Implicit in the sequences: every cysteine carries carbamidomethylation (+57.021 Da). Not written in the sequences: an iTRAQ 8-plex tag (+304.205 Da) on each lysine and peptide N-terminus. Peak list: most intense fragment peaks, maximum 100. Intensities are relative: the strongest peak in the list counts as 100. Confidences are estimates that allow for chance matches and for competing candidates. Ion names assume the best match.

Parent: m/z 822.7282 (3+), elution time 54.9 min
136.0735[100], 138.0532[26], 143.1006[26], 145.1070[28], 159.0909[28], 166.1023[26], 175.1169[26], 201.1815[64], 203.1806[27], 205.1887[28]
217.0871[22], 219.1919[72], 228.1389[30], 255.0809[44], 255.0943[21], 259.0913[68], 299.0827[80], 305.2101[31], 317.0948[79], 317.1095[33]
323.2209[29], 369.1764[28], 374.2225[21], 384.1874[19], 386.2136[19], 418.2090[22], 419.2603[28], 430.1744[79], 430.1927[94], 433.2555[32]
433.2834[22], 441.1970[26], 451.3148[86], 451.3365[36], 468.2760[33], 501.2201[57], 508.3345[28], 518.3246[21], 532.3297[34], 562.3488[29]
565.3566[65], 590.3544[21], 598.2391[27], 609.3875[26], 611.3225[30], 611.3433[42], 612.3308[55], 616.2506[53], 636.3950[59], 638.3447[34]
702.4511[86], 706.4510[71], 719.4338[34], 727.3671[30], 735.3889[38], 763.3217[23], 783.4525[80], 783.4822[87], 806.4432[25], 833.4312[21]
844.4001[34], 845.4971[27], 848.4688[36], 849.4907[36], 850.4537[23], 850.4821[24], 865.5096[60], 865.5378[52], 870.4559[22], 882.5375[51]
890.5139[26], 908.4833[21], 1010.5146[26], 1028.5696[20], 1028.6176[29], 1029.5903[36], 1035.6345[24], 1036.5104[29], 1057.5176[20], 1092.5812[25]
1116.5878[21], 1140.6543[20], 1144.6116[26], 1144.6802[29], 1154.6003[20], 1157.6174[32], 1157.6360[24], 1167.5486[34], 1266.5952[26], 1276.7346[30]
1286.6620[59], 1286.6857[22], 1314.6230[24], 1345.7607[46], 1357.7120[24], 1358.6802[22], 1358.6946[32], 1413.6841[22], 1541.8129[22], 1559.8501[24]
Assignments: b1 419.26, b2 518.32, b4 735.39, b7 1036.51, b8 1167.55, b9 1266.60, y14-NH3 1413.68
Ranking:
* NVCGVDSMVSSVVATTFTSSN (0.35)

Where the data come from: This one is from Arachis hypogaea. Sample details: run type: fraction series; material: shell; extract: high-pH reversed-phase peptide fraction; itraq channels: mixed treatment conditions. Digestion of the proteins employed trypsin. What were the spectra measured on? TripleTOF 5600.